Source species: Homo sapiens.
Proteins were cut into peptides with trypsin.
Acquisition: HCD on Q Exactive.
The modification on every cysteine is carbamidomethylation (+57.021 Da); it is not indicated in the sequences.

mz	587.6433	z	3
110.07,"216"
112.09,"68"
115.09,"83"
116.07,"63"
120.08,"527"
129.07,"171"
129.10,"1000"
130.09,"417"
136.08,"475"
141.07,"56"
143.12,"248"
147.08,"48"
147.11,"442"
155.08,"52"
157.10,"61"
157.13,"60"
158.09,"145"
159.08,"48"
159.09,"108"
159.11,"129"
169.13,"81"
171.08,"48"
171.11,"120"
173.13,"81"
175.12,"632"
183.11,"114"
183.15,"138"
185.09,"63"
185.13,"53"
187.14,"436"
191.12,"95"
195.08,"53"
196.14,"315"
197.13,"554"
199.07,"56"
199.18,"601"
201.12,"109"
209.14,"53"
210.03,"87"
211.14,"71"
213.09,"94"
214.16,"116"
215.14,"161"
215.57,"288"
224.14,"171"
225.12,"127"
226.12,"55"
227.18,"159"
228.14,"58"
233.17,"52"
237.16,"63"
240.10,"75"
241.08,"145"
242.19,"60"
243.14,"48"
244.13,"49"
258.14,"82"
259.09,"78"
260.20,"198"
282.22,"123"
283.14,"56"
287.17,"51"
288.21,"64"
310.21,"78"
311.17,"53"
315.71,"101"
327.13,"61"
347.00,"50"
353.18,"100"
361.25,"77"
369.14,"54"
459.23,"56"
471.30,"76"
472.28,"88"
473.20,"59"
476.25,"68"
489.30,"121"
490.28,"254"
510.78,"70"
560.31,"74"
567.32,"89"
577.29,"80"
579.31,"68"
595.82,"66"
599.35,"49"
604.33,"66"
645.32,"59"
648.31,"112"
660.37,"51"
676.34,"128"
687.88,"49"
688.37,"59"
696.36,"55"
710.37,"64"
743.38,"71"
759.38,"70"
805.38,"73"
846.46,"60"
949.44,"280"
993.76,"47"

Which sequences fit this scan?
QLEEQLRIM(+15.99)DQTLK - very high

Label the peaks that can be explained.
m/z 112.09: imm R-17
m/z 129.10: y1-18
m/z 130.09: y1-17
m/z 147.11: y1
m/z 214.16: a2
m/z 224.14: b2-18
m/z 225.12: b2-17
m/z 242.19: y2-18
m/z 260.20: y2
m/z 353.18: b3-18
m/z 361.25: y3
m/z 471.30: y4-18
m/z 472.28: y4-17
m/z 489.30: y4
m/z 510.78: y8^2
m/z 567.32: y9^2
m/z 579.31: b9^2
m/z 604.33: y5